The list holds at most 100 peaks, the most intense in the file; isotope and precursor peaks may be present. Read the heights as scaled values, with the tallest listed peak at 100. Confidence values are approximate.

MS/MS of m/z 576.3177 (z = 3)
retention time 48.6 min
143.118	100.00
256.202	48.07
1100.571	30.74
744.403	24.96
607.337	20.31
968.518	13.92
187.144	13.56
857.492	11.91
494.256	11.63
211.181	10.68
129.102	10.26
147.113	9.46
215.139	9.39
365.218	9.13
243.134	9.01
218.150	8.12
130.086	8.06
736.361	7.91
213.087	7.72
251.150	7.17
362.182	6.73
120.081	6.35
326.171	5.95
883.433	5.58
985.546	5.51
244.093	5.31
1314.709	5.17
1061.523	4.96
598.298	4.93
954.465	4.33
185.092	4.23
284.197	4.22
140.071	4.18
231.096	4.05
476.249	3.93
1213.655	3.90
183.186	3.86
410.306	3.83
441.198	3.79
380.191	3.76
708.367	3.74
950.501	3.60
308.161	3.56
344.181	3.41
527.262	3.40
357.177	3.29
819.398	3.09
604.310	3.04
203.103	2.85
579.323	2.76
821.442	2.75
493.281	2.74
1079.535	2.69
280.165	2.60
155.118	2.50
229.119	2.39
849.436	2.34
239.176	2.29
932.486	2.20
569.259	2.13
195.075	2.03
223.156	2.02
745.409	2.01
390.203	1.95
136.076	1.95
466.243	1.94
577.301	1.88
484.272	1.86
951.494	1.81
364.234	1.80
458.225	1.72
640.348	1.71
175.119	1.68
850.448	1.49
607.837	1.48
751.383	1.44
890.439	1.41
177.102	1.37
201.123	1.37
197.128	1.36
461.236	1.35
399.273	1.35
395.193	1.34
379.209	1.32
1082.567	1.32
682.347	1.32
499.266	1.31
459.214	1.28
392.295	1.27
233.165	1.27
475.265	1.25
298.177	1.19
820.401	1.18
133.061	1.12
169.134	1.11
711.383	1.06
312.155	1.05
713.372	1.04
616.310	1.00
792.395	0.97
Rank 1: [+57.0215]-LLETIDQLHLEFAK
Assignment confidence: moderate
Runners-up: none in contention
Measured neutral mass: 1725.931 Da
Annotation: 120.081 is immonium F | 129.102 is y1-H2O | 130.086 is y1-NH3 | 143.118 is a1 | 147.113 is y1 | 187.144 is int. TI-CO | 197.128 is int. TI-H2O | 201.123 is y2-NH3 | 203.103 is int. ET-CO | 213.087 is int. ET-H2O | 215.139 is int. TI | 218.150 is y2 | 223.156 is int. LH-CO | 229.119 is int. ID | 231.096 is int. ET | 243.134 is int. LE | 244.093 is int. DQ | 251.150 is int. LH | 256.202 is a2 | 284.197 is b2 | 326.171 is int. LET-H2O | 344.181 is int. LET | 357.177 is int. IDQ | 362.182 is int. HLE-H2O | 364.234 is int. LHL | 365.218 is y3 | 379.209 is int. QLH | 380.191 is int. HLE | 390.203 is int. LEF | 458.225 is int. TIDQ | 461.236 is int. LEFA | 476.249 is y4-H2O | 484.272 is y8-H2O^2 | 493.281 is y8^2 | 494.256 is y4 | 527.262 is int. HLEF | 713.372 is y12-H2O^2 | 744.403 is y6 | 745.409 is y6 M+1 | 857.492 is y7 | 968.518 is y8-NH3 | 985.546 is y8 | 1082.567 is y9-H2O | 1100.571 is y9 | 1213.655 is y10 | 1314.709 is y11

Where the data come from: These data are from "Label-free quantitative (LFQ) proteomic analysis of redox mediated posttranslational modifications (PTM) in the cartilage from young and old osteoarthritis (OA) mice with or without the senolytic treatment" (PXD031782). Sample origin: Mus musculus. The sample: strain: C57BL/6; material: knee joint cartilage; health: osteoarthritis (anterior cruciate ligament transection). The proteins were cleaved with trypsin. Instrument used: Q Exactive HF.